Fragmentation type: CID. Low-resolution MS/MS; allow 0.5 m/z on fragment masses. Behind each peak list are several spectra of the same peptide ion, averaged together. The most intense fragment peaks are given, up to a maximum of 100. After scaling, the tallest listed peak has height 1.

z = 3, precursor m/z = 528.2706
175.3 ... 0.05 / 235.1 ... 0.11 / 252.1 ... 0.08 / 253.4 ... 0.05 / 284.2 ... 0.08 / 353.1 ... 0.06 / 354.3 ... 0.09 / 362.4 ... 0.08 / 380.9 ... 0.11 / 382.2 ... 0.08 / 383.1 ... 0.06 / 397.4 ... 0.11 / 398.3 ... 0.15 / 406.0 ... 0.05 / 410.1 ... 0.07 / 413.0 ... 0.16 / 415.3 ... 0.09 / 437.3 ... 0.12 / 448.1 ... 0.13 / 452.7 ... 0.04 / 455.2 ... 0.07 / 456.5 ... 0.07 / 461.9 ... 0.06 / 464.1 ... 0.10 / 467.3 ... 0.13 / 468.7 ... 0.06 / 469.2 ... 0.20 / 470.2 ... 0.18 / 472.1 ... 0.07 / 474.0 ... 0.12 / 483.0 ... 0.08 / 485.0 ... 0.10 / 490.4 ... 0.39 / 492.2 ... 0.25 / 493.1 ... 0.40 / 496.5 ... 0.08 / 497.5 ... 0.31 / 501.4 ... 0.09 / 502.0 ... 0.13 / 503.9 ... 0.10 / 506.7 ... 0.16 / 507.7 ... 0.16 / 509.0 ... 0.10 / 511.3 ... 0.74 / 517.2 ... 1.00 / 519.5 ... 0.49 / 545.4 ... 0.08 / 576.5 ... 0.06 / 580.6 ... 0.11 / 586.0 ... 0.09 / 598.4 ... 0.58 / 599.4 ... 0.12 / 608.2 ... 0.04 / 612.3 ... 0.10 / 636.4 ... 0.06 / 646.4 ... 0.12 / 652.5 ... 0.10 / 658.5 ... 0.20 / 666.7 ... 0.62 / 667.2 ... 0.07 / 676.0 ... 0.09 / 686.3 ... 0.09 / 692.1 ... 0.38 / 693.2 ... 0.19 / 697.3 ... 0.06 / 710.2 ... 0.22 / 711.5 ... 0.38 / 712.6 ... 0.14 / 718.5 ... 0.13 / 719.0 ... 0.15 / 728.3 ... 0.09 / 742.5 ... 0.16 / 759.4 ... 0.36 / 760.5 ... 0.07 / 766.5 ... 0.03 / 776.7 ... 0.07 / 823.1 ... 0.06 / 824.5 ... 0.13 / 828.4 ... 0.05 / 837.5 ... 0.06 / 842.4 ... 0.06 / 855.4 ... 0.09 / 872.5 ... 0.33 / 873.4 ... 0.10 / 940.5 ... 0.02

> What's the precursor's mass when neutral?
1581.790 Da, found by subtracting 1.00728 from the m/z and multiplying the difference by 3.

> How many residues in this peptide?
A total of 13 residues.

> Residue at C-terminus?
Lysine, K.

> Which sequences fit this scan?
NHYSQELLSQVHK
Match probability: 99%

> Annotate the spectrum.
252.1 → b2
284.2 → y2
413.0 → y7(2+)
415.3 → b3
490.4 → y12(3+)
493.1 → b8(2+)
511.3 → y4
598.4 → y5
599.4 → y5 isotope
612.3 → b5-H2O
666.7 → y11(2+)
711.5 → y6
712.6 → y6 isotope
719.0 → b12(2+)
759.4 → b6
760.5 → b6 isotope
824.5 → y7
872.5 → b7
873.4 → b7 isotope